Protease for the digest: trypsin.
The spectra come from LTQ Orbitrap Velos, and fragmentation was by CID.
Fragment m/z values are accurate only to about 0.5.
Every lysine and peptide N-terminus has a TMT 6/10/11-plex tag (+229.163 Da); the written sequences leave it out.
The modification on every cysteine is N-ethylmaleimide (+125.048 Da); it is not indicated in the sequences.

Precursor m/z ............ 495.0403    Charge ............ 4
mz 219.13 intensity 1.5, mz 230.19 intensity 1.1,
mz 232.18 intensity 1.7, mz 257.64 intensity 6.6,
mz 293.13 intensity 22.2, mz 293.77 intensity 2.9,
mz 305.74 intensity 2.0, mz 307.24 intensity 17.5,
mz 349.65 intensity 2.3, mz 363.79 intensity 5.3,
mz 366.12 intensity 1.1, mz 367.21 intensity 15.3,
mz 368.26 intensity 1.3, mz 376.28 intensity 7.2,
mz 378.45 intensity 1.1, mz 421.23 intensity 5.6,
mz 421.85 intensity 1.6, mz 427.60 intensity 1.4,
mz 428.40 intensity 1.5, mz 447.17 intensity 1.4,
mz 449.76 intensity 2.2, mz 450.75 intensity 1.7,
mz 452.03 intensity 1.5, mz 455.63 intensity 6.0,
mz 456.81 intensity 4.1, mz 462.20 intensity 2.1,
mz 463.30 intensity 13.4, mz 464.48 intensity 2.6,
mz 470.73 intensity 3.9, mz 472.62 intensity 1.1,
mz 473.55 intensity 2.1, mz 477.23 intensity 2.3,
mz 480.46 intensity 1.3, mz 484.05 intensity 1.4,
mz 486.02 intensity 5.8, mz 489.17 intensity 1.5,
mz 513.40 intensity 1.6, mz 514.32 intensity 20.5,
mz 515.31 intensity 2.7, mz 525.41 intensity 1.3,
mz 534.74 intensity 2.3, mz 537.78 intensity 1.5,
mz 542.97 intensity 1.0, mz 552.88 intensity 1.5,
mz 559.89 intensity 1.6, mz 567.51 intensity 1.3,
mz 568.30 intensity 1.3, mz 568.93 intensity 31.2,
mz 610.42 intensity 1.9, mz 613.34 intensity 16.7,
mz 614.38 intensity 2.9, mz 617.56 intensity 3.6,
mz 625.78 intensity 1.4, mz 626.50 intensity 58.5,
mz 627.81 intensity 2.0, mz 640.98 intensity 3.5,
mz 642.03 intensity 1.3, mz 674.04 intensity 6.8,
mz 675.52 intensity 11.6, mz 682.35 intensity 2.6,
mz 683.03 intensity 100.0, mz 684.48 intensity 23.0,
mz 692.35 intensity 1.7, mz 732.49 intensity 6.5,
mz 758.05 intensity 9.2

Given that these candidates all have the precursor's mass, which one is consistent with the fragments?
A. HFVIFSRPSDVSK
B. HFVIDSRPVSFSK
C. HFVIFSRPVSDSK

Answer: B, HFVIDSRPVSFSK.

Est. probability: 0.99
Peak assignments: {"b2^2": 257.64, "b3^2": 307.24, "b4^2": 363.79, "b1": 367.21, "b1 isotope": 368.26, "y1": 376.28, "b5^2": 421.23, "y2": 463.30, "y2 isotope": 464.48, "b2": 514.32, "b2 isotope": 515.31, "y8^2": 568.93, "b3": 613.34, "b3 isotope": 614.38, "y9^2": 626.50, "b9^2": 640.98, "b10-H2O^2": 675.52, "y10^2": 683.03, "b10^2": 684.48, "y11^2": 732.49, "b11^2": 758.05}